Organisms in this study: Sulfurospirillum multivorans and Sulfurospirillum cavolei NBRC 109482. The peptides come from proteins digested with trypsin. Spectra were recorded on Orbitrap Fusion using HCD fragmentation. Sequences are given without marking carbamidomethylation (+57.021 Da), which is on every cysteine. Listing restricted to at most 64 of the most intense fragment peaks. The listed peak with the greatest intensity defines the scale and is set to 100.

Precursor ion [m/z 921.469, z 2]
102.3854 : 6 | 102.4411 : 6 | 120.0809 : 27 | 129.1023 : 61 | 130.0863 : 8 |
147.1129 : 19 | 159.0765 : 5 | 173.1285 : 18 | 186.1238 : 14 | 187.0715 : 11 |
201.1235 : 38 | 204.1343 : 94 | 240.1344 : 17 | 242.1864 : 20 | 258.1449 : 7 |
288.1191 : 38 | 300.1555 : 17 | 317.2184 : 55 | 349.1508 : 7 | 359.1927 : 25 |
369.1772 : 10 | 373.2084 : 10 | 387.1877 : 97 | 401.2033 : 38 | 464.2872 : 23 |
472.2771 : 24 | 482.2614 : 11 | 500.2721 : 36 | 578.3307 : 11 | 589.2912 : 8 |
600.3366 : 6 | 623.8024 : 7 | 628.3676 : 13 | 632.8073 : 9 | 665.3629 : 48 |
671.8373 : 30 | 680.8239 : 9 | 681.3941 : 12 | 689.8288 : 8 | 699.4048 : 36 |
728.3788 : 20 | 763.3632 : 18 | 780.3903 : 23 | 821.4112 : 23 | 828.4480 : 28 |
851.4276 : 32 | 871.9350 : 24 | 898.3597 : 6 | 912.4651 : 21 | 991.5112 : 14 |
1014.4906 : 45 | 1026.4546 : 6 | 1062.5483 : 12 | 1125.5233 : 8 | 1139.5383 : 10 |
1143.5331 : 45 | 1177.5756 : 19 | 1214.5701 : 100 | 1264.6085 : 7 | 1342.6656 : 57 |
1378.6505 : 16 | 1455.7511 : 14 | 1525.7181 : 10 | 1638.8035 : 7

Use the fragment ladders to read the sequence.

At charge 2+, a precursor m/z of 921.469 gives a neutral mass of 1840.923 Da.

Start at 19.018 (water plus a proton) and follow the y series from the C-terminus:
y1 147.1129: +128.0951 = K
y2 204.1343: +57.0214 = G
y3 317.2184: +113.0841 = L/I
y4 464.2872: +147.0688 = F
y5 578.3307: +114.0435 = N
y6 665.3629: +87.0322 = S
y7 780.3903: +115.0274 = D
y8 851.4276: +71.0373 = A
y9 1014.4906: +163.0630 = Y
y10 1143.5331: +129.0425 = E
y11 1214.5701: +71.0370 = A
y12 1342.6656: +128.0955 = K
y13 1455.7511: +113.0855 = L/I
Remaining mass between the last y ion and MH+: 386.18 = a gap, not read here

b ions: N-terminus first, starting mass one proton (1.007):
b2 201.1235: +200.1162 = a gap that may be L/I + S, or T + V (this step gives no order)
b3 258.1449: +57.0214 = G
b4 387.1877: +129.0428 = E
b5 500.2721: +113.0844 = L/I
b6 628.3676: +128.0955 = K
b7 699.4048: +71.0372 = A
b8 828.4480: +129.0432 = E
b9 991.5112: +163.0632 = Y
b10 1062.5483: +71.0371 = A
b11 1177.5756: +115.0273 = D
b12 1264.6085: +87.0329 = S
b13 1378.6505: +114.0420 = N
b14 1525.7181: +147.0676 = F
b15 1638.8035: +113.0854 = L/I
Between the last b ion and the whole peptide (MH+ - H2O): 185.12 = a gap that may be G + K (this step gives no order)

Sequence with mass gaps: <200.1162>GELKAEYADSNFLGK. Leu and Ile weigh the same, so both are written L.

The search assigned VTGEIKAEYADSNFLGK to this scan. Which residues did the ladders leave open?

200.1162: VT, 200.116 by calculation
The peptide's calculated mass is 1840.921 Da.

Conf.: confident, 99%
What each peak is:
147.1129	y1 +K
204.1343	y2 +G
317.2184	y3 +L
464.2872	y4 +F
578.3307	y5 +N
665.3629	y6 +S
780.3903	y7 +D
851.4276	y8 +A
1014.4906	y9 +Y
1143.5331	y10 +E
1214.5701	y11 +A
1342.6656	y12 +K
671.8373	y12++
1455.7511	y13 +I
728.3788	y13++
821.4112	y15++ +GE
871.9350	y16++ +T
201.1235	b2 +VT
258.1449	b3 +G
387.1877	b4 +E
500.2721	b5 +I
628.3676	b6 +K
699.4048	b7 +A
828.4480	b8 +E
991.5112	b9 +Y
1062.5483	b10 +A
1177.5756	b11 +D
589.2912	b11++
1264.6085	b12 +S
632.8073	b12++
1378.6505	b13 +N
689.8288	b13++
1525.7181	b14 +F
763.3632	b14++
1638.8035	b15 +L
129.1023	y1-H2O
130.0863	y1-NH3
186.1238	y2-H2O
1125.5233	y10-H2O
240.1344	b3-H2O
369.1772	b4-H2O
482.2614	b5-H2O
681.3941	b7-H2O
623.8024	b12-H2O++
680.8239	b13-H2O++
173.1285	a2
359.1927	a4
472.2771	a5
912.4651	parent-H2O++
159.0765	TG internal
187.0715	GE internal
242.1864	IK internal
288.1191	TGE internal
300.1555	GEI internal
349.1508	SNF internal
401.2033	TGEI internal
120.0809	imm(F)